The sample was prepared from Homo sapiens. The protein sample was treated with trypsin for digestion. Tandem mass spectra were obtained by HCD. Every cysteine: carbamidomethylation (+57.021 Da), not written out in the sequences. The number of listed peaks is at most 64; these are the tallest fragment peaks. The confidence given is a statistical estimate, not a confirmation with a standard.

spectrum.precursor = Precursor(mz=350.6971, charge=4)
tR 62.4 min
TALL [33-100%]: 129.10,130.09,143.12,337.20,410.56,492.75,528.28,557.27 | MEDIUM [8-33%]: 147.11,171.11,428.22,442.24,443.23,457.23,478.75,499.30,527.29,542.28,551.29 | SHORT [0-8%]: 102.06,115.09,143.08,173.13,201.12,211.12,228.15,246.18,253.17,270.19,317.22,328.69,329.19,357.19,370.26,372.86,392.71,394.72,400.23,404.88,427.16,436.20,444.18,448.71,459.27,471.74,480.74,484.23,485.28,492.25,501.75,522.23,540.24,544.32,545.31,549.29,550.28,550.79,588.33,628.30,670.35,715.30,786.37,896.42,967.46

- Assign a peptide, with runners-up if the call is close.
  GILRGDDAREAVK
Confidence in the match: 0.99
Lower-ranked matches: none

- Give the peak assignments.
  147.11: y1
246.18: y2
317.22: y3
337.20: y6^2
394.72: y7^2
480.74: y9^2
372.86: y10^3
410.56: y11^3
171.11: b2
542.28: b10^2
129.10: y1-H2O
130.09: y1-NH3
328.69: y6-NH3^2
550.28: y10-NH3^2
143.12: a2
228.15: int(AR)
270.19: int(LR)
357.19: int(ARE)
428.22: int(AREA)
442.24: int(LRGD)
444.18: int(RGDD)
102.06: immonium E

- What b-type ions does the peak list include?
  b2 and b10.

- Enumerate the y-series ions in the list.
  y1, y2, y3, y6, y7, y9, y10 and y11.